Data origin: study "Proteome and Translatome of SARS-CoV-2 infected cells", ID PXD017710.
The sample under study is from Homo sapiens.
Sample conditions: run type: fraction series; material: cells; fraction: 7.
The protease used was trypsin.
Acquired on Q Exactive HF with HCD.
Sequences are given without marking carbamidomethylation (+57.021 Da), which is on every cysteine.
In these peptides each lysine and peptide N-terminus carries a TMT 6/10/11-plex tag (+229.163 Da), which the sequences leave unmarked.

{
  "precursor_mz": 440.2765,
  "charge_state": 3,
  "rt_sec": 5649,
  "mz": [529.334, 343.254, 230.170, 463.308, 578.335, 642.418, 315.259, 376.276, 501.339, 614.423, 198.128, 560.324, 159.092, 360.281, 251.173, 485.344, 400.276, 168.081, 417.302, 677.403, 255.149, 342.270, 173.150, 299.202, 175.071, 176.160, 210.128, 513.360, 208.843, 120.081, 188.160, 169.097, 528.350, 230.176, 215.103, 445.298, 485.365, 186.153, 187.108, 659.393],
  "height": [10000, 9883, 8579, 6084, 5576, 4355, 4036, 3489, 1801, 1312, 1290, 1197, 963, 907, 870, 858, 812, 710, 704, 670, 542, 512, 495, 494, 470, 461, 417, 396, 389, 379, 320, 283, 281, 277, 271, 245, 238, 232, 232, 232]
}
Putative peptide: IWLVDSK
Match confidence: 0.99
Modified residues: only the fixed ones | Elemental formula: C57[13C]8H105N11[15N]2O15 | Calculated monoisotopic mass: 1317.8062 Da | Bonds covered: 6 of 6 | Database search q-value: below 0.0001 | Protein's organism: Homo sapiens | Measured neutral mass: 1317.808 Da
Matched peaks: {"159.09": "Imm-W", "187.11": "VD-CO internal", "215.10": "VD internal", "230.17": "tag ion", "315.26": "a1", "343.25": "b1", "376.28": "y1", "445.30": "y2-H2O", "463.31": "y2", "501.34": "a2", "529.33": "b2", "560.32": "y3-H2O", "578.34": "y3", "614.42": "a3", "642.42": "b3", "659.39": "y4-H2O", "677.40": "y4"}